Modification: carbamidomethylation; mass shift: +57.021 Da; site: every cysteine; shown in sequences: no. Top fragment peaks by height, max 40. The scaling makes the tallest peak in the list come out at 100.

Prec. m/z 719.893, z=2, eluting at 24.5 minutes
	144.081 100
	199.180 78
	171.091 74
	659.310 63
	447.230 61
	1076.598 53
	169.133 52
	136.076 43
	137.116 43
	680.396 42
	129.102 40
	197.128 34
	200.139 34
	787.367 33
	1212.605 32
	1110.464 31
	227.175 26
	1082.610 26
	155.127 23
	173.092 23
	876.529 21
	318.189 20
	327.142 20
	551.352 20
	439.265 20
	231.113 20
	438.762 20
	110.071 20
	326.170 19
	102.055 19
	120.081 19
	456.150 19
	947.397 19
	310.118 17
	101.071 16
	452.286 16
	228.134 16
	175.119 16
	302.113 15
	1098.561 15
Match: ILNDDTALK(+8.01)EYK(+8.01), toss-up
Neutral mass: 1437.771 Da
Identified fragments:
102.06,imm. E
136.08,imm. Y
137.12,y1-18
155.13,y1
199.18,a2
227.18,b2
318.19,y2
447.23,y3
1098.56,y9
1212.61,y10

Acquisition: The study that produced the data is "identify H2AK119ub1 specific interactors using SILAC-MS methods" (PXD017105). The material is from Homo sapiens. Experimental condition: strain: HEK293T; material: nuclear extract pull-down; extract: mononucleosome pull-down, in-gel digest; bait: H2AK119ub1 mononucleosome and unmodified H2A mononucleosome mixed. Protease used: trypsin. Instrument: Q Exactive (fragmentation by HCD).